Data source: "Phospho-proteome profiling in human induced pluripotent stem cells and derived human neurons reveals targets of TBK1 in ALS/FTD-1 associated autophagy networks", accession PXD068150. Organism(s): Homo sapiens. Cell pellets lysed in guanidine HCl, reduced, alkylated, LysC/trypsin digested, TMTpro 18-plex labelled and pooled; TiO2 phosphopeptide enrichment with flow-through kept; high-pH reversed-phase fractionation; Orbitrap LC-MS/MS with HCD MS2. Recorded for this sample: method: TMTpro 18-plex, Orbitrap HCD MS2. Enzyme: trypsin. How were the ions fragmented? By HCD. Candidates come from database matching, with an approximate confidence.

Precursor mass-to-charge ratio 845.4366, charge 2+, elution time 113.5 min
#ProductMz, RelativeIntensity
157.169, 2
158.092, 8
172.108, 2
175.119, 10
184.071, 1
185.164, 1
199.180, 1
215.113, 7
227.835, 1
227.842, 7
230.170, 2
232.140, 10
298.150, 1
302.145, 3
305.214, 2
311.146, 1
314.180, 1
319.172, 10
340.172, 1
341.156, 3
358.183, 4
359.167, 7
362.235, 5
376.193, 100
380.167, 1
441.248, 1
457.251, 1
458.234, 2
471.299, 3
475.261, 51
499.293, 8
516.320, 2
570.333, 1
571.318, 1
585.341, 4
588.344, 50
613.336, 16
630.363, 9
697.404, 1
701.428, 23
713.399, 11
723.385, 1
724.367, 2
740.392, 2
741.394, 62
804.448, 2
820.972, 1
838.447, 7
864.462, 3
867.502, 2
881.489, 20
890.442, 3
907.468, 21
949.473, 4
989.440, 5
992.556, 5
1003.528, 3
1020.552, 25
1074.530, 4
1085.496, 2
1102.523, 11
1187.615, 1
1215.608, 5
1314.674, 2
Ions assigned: y1 (175.12), y2 (232.14), y3 (319.17), y4 (376.19), y5 (475.26), y6 (588.34), y7 (701.43), y9 (949.47), b1 (362.24), b2 (499.29), b3 (613.34), b4 (741.39), b5 (838.45), b6 (989.44), b7 (1102.52), b8 (1215.61), b9 (1314.67), y1-NH3 (158.09), y2-NH3 (215.11), y3-NH3 (302.15), y4-H2O (358.18), y4-NH3 (359.17), y5-H2O (457.25), y5-NH3 (458.23), y6-H2O (570.33), y6-NH3 (571.32), b4-H2O (723.39), b4-NH3 (724.37), b7-NH3 (1085.50), a2 (471.30), a3 (585.34), a4 (713.40), a7 (1074.53), a8 (1187.62), int(HNQ) (380.17), tag ion (305.21)
Best candidate: [TMTpro]-GHNQPC[Trioxidation]LLVGSGR
Confidence: 0.90
Alternatives: none
Modified residues: a TMTpro tag on the N-terminus and trioxidation on C6
Calculated monoisotopic mass: 1688.8589 Da
Protein match: Multifunctional protein CAD (CAD, P27708)
Species: Homo sapiens
Neutral mass: 1688.859 Da
Order taken from the database: none